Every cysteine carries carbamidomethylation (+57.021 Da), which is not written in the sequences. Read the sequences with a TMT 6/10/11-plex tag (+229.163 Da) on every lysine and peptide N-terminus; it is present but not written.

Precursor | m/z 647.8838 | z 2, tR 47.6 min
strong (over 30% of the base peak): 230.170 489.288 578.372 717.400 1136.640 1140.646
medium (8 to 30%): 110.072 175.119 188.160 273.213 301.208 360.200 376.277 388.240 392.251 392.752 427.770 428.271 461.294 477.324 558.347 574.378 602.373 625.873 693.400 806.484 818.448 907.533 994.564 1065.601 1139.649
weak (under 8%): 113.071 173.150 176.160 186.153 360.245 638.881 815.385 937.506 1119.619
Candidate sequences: {"ASTIDTTK": 0.99}
PTMs: only the fixed ones; Chemical formula: C50[13C]8H101N11[15N]2O19; Error: -1.2 ppm; Explained intensity: 63%; Bond coverage: 7 of 7; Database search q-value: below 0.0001; Taxon: Drosophila melanogaster; Observed mass: 1293.753 Da
Explained peaks:
whole tag: 230.170
a1: 273.213
b1: 301.208
a2: 360.245
y1: 376.277
b2: 388.240
a3: 461.294
y2: 477.324
b3: 489.288
a4: 574.378
y3: 578.372
b4: 602.373
parent-H2O^2: 638.881
y4: 693.400
b5: 717.400
y5: 806.484
b6: 818.448
y6: 907.533
y7: 994.564

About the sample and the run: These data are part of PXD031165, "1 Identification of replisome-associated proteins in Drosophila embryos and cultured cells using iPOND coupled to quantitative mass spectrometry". The sample analysed here came from Drosophila melanogaster. The sample: extract: iPOND streptavidin pull-down of EdU-labelled nascent chromatin; multiplexed conditions: EdU pulse and thymidine chase replicates. The peptides result from digestion with trypsin. The spectra were recorded with HCD fragmentation.